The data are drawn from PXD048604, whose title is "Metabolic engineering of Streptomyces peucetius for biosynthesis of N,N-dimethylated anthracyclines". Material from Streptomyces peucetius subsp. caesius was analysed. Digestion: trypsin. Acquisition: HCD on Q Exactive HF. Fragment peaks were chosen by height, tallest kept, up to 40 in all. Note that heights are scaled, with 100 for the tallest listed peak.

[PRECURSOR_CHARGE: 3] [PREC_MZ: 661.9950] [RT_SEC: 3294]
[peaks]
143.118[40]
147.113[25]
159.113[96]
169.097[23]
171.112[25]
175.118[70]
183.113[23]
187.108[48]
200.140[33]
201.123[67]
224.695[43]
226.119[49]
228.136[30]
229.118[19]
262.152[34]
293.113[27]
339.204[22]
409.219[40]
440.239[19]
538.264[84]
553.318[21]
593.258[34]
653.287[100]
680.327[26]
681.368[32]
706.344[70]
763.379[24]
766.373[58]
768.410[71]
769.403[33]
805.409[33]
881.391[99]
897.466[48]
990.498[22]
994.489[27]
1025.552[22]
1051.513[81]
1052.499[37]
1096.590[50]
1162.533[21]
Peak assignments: 175.118: y1, 262.152: y2, 409.219: y3, 538.264: y4, 653.287: y5, 766.373: y6, 881.391: y7, 994.489: y8, 1051.513: y9, 593.258: b5, 706.344: b6, 805.409: b7, 990.498: b9, 1162.533: y10-NH3, 897.466: y15-H2O²⁺, 143.118: internal GL-CO, 171.112: internal GL, 200.140: internal VQ-CO, 201.123: internal LD-CO, 228.136: internal VQ, 229.118: internal LD, 293.113: internal YE
What it could be:
  DGKYEIVQGLDIN[Deamidated]EFSR: very strong, 99%
Chemical formula: C87H134N22O31 | Monoisotopic mass: 1982.9585 Da | Bond coverage: 12 of 16 | Organism: Streptomyces peucetius | Neutral mass: 1982.963 Da | Order not shown by the fragments: D1-E5